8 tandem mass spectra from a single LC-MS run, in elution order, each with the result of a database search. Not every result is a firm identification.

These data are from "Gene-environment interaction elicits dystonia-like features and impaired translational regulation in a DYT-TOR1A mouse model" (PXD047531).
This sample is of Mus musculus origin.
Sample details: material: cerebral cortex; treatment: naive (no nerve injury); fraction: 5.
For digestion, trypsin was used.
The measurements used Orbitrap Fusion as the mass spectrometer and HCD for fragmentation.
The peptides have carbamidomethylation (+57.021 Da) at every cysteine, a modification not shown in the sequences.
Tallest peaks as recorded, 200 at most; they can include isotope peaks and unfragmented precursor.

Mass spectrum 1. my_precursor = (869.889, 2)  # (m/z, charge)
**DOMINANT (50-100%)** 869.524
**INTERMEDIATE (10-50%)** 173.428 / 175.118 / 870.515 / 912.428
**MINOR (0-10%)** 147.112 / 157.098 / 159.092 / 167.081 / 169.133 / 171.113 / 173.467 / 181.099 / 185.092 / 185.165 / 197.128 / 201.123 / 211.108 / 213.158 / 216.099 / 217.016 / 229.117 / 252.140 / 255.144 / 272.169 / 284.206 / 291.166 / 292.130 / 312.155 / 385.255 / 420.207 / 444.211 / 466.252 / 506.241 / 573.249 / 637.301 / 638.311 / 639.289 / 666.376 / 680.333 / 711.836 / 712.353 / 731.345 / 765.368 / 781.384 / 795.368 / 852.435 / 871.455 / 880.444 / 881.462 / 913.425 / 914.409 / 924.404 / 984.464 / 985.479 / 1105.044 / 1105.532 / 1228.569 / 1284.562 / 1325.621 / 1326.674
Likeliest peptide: [Delta:H(2)C(2)]-TTTNEELEDM[Oxidation]LESGK
Confidence: 0.90
Peak labels: 147.112: y1; 201.123: a2; 211.108: b2-H2O; 229.117: b2; 291.166: y3; 312.155: b3-H2O; 420.207: y4; 444.211: b4; 573.249: b5; 639.289: y11-H2O^2; 680.333: y6; 795.368: y7; 924.404: y8

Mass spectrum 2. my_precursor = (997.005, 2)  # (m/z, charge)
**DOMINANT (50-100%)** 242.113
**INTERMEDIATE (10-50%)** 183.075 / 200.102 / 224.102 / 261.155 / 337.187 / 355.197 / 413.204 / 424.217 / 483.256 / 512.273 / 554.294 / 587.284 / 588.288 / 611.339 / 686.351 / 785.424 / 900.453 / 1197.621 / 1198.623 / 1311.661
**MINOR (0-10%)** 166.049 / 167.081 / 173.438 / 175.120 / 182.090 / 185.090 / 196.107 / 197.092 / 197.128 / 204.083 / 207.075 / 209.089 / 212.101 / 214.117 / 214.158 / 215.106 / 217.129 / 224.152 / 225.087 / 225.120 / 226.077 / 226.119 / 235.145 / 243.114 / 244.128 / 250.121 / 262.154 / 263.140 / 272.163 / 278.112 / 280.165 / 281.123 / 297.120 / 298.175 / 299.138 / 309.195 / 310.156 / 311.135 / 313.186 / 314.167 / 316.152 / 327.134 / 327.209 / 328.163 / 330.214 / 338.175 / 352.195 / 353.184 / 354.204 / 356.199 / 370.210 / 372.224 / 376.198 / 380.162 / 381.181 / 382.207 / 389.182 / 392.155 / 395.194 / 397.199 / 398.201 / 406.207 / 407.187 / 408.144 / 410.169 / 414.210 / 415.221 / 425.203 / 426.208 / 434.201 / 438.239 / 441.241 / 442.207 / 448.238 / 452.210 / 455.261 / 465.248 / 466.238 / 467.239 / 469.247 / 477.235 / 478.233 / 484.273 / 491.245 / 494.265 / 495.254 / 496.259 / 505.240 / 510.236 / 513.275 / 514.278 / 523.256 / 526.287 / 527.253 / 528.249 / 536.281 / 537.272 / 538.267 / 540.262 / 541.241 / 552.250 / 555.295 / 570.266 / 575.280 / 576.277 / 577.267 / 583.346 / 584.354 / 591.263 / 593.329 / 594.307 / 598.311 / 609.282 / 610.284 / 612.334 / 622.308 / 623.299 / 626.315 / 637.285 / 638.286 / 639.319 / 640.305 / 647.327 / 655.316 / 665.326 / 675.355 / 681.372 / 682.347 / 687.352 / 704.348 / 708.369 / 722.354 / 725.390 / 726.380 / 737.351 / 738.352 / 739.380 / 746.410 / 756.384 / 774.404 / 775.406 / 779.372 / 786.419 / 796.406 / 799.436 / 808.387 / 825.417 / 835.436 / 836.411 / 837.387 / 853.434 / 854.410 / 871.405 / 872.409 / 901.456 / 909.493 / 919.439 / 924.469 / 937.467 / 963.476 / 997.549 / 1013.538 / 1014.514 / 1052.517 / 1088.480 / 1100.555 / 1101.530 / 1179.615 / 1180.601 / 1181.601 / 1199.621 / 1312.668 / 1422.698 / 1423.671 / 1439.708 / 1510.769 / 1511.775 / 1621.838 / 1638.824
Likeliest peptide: [Acetyl]-AQIQAQNPSIDVVYYNK
Confidence: 0.45
Peak labels: 167.081: int. PS-H2O; 185.090: int. PS; 200.102: int. QA; 212.101: int. NP; 214.117: a2; 224.102: b2-H2O; 225.087: b2-NH3; 235.145: int. VY-CO; 242.113: b2; 243.114: b2+i; 244.128: y2-NH3; 250.121: int. YN-CO; 261.155: y2; 263.140: int. VY; 278.112: int. YN; 280.165: int. PSI-H2O; 281.123: int. NPS-H2O; 298.175: int. PSI; 299.138: int. NPS; 313.186: int. IQA; 316.152: int. SID; 327.134: int. YY; 327.209: a3; 328.163: int. QAQ; 337.187: b3-H2O; 338.175: b3-NH3; 355.197: b3; 356.199: b3+i; 370.210: int. QIQ; 406.207: y3-H2O; 407.187: y3-NH3; 413.204: int. PSID; 414.210: int. PSID+i; 415.221: int. SIDV; 424.217: y3; 442.207: int. QAQN; 455.261: a4; 465.248: b4-H2O; 466.238: b4-NH3; 467.239: b4-NH3+i; 477.235: int. DVVY; 483.256: b4; 512.273: int. PSIDV; 513.275: int. PSIDV+i; 514.278: int. PSIDV+2i; 536.281: b5-H2O; 537.272: b5-NH3; 554.294: b5; 555.295: b5+i; 570.266: y4-NH3; 587.284: y4; 588.288: y4+i; 611.339: int. PSIDVV; 647.327: y11-H2O^2; 665.326: b6-NH3; 682.347: b6; 686.351: y5; 687.352: y5+i; 779.372: b7-NH3; 785.424: y6; 796.406: b7; 900.453: y7; 901.456: y7+i; 1013.538: y8; 1100.555: y9; 1179.615: y10-H2O; 1180.601: y10-NH3; 1181.601: y10-NH3+i; 1197.621: y10; 1198.623: y10+i; 1199.621: y10+2i; 1311.661: y11; 1312.668: y11+i; 1422.698: y12-NH3; 1439.708: y12; 1510.769: y13; 1511.775: y13+i; 1638.824: y14

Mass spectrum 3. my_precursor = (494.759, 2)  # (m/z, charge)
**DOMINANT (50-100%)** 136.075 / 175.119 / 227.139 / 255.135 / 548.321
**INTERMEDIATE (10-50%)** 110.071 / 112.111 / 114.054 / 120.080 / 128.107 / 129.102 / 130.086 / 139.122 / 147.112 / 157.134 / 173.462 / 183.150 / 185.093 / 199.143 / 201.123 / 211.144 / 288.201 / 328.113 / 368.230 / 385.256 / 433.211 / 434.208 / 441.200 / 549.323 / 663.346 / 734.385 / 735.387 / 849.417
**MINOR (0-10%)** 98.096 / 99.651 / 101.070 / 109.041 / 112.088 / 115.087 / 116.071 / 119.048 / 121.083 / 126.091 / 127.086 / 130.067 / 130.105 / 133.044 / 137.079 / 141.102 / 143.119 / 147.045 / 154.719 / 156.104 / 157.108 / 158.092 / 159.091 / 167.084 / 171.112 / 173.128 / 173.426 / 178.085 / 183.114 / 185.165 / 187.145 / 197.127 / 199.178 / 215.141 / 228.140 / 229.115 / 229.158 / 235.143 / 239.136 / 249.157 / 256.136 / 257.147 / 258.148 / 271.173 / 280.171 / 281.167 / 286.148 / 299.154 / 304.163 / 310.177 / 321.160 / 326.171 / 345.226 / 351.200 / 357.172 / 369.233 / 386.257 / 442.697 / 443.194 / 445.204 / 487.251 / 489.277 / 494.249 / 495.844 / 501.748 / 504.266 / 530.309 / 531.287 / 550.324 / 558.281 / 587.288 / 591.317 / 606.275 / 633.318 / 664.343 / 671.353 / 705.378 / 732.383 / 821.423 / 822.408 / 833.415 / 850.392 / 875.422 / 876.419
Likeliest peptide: [Delta:H(2)C(2)]-LDADYPLR
Confidence: 0.90
Peak labels: 112.088: immonium R-NH3; 112.111: a1; 136.075: immonium Y; 137.079: immonium Y+i; 157.108: y1-H2O; 158.092: y1-NH3; 175.119: y1; 183.150: int. PL-CO; 211.144: int. PL; 227.139: a2; 228.140: a2+i; 255.135: b2; 256.136: b2+i; 271.173: y2-NH3; 288.201: y2; 326.171: b3; 368.230: y3-NH3; 369.233: y3-NH3+i; 385.256: y3; 386.257: y3+i; 441.200: b4; 530.309: y4-H2O; 531.287: y4-NH3; 548.321: y4; 549.323: y4+i; 550.324: y4+2i; 663.346: y5; 734.385: y6; 735.387: y6+i; 849.417: y7

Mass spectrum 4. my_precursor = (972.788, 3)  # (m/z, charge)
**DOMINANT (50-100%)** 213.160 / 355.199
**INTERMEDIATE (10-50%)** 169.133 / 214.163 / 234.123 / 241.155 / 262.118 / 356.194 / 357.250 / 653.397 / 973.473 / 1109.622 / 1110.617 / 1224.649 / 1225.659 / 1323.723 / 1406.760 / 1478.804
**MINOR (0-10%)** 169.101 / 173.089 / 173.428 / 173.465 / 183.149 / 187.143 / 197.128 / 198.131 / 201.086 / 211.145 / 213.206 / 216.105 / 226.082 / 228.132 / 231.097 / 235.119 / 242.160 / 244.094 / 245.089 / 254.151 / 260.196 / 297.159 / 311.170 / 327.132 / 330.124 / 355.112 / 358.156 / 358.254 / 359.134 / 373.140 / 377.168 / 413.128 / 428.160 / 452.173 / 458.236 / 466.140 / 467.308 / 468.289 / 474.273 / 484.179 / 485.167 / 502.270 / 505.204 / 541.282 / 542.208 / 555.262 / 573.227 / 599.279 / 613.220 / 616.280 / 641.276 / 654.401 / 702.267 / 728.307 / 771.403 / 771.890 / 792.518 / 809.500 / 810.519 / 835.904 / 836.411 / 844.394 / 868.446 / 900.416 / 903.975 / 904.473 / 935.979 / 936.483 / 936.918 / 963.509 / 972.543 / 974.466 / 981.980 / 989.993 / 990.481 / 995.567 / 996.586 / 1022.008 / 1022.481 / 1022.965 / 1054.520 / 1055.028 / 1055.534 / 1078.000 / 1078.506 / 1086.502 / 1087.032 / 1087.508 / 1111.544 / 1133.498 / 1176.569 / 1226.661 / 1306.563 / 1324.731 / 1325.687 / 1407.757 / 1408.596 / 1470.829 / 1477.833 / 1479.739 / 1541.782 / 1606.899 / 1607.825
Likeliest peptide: [Delta:H(2)C(2)]-TLNFNEEGDAEEAM[Oxidation]VDNWRPAQPLK
Confidence: 0.85
Peak labels: 183.149: int. PL-CO; 201.086: int. AE; 211.145: int. PL; 213.160: a2; 214.163: a2+i; 226.082: int. NE-H2O; 228.132: int. LN; 234.123: int. NF-CO; 241.155: b2; 242.160: b2+i; 244.094: int. NE; 260.196: y2; 262.118: int. NF; 355.199: b3; 357.250: y3; 358.254: y3+i; 468.289: y4-NH3; 474.273: a4; 502.270: b4; 505.204: int. NFNE; 599.279: b5-NH3; 653.397: y6; 654.401: y6+i; 771.403: y13^2; 809.500: y7; 835.904: y14^2; 836.411: y14^2+i; 995.567: y8; 1078.000: y19-NH3^2; 1078.506: y19-NH3^2+i; 1086.502: y19^2; 1109.622: y9; 1110.617: y9+i; 1224.649: y10; 1225.659: y10+i; 1226.661: y10+2i; 1323.723: y11; 1324.731: y11+i; 1406.760: y12-CH4SO; 1407.757: y12-CH4SO+i; 1541.782: y13

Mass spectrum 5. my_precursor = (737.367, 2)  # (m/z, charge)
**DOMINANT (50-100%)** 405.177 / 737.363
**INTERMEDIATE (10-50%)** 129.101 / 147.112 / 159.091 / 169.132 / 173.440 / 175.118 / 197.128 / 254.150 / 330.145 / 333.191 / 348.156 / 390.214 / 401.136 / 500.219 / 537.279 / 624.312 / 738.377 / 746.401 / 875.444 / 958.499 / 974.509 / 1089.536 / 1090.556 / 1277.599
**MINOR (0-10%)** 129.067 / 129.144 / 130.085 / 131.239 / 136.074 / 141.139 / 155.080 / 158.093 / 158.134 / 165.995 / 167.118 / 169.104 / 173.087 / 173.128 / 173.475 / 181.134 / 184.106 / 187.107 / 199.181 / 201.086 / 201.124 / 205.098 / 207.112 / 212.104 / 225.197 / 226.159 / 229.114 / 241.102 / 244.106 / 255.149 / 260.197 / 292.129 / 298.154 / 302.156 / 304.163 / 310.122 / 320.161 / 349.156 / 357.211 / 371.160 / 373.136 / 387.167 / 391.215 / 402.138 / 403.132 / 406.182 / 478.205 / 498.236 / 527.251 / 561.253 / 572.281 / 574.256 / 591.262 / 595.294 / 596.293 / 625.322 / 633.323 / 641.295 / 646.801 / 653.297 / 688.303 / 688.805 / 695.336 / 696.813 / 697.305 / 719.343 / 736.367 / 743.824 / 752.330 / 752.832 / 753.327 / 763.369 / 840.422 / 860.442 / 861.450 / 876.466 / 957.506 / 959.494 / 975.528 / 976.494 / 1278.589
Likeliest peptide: [Delta:H(2)C(2)]-VAGMDVELTVEER
Confidence: 0.85
Peak labels: 158.093: y1-NH3; 169.132: a2; 175.118: y1; 197.128: b2; 254.150: b3; 304.163: y2; 500.219: b5; 633.323: y5; 737.363: p^2; 746.401: y6; 875.444: y7; 974.509: y8; 1089.536: y9; 1277.599: y11

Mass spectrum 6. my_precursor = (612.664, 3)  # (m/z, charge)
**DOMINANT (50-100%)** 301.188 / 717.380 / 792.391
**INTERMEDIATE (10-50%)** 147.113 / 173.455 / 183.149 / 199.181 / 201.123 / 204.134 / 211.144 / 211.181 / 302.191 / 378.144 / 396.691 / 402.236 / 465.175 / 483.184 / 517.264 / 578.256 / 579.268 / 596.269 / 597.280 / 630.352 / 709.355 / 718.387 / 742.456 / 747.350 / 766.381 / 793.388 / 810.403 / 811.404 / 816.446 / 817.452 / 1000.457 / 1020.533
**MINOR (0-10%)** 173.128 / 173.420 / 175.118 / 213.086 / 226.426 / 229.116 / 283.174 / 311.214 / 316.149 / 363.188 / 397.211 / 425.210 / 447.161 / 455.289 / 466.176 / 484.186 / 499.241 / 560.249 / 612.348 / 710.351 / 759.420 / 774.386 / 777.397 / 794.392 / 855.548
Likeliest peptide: [Acetyl]-ESHSILTPLVSLDTPGK
Confidence: 0.85
Peak labels: 147.113: y1; 173.128: int. SI-CO; 183.149: int. PL-CO; 201.123: int. SI; 204.134: y2; 211.144: int. PL; 301.188: y3; 302.191: y3+i; 316.149: int. SLD; 378.144: b3-H2O; 402.236: y4; 465.175: b4-H2O; 466.176: b4-H2O+i; 483.184: b4; 484.186: b4+i; 517.264: y5; 578.256: b5-H2O; 596.269: b5; 630.352: y6; 709.355: b6; 717.380: y7; 718.387: y7+i; 792.391: b7-H2O; 793.388: b7-H2O+i; 794.392: b7-H2O+2i; 810.403: b7; 811.404: b7+i; 816.446: y8; 817.452: y8+i; 1020.533: b9

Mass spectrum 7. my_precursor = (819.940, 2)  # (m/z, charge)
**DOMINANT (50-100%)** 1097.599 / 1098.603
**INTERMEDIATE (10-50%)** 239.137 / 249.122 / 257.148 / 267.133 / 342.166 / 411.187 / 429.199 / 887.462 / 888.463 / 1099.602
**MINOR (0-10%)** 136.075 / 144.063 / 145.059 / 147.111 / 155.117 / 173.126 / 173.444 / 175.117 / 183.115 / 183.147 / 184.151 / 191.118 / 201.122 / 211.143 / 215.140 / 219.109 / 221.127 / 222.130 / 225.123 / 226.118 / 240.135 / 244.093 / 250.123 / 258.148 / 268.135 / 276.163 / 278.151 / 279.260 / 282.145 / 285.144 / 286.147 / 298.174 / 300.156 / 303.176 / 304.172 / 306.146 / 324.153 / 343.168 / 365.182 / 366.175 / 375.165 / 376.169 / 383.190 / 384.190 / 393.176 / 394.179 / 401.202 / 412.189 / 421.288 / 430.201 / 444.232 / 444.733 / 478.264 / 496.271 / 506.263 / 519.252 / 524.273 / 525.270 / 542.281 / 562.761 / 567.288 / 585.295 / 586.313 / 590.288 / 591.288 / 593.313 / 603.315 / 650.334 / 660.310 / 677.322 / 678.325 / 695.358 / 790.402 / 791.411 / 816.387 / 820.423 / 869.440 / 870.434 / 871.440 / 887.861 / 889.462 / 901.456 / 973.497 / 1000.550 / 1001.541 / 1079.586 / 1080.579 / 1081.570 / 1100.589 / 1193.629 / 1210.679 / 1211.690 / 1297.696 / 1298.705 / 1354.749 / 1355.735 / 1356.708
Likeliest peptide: [Acetyl]-ELGSLPLPLSASEQR
Confidence: 0.75
Peak labels: 144.063: a1; 173.126: int. SL-CO; 175.117: y1; 183.147: int. LP-CO; 184.151: int. LP-CO+i; 201.122: int. SL; 211.143: int. LP; 257.148: a2; 267.133: b2-H2O; 268.135: b2-H2O+i; 285.144: b2; 286.147: b2+i; 298.174: int. SLP; 303.176: y2; 324.153: b3-H2O; 342.166: b3; 343.168: b3+i; 401.202: a4; 411.187: b4-H2O; 412.189: b4-H2O+i; 429.199: b4; 430.201: b4+i; 444.232: y8^2; 444.733: y8^2+i; 519.252: y4; 524.273: b5-H2O; 542.281: b5; 590.288: y5; 591.288: y5+i; 677.322: y6; 678.325: y6+i; 790.402: y7; 791.411: y7+i; 869.440: y8-H2O; 870.434: y8-NH3; 871.440: y8-NH3+i; 887.462: y8; 888.463: y8+i; 889.462: y8+2i; 1000.550: y9; 1079.586: y10-H2O; 1080.579: y10-NH3; 1097.599: y10; 1098.603: y10+i; 1099.602: y10+2i; 1193.629: y11-NH3; 1210.679: y11; 1211.690: y11+i; 1297.696: y12; 1298.705: y12+i; 1354.749: y13

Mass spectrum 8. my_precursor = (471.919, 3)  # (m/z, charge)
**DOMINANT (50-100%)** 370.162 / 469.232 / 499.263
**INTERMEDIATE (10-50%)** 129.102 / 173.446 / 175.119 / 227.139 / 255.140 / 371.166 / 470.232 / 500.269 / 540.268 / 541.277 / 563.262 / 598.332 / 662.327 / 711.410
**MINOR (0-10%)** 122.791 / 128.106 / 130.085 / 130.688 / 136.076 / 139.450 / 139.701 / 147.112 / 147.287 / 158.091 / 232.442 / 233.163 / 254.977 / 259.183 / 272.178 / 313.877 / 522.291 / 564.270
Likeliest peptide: [Delta:H(2)C(2)]-DLDVAVLVGSM[Oxidation]PR
Confidence: 0.85
Peak labels: 158.091: y1-NH3; 175.119: y1; 227.139: a2; 370.162: b3; 371.166: b3+i; 469.232: b4; 470.232: b4+i; 499.263: y5-CH4SO; 500.269: y5-CH4SO+i; 540.268: b5; 541.277: b5+i; 563.262: y5; 564.270: y5+i; 598.332: y6-CH4SO; 662.327: y6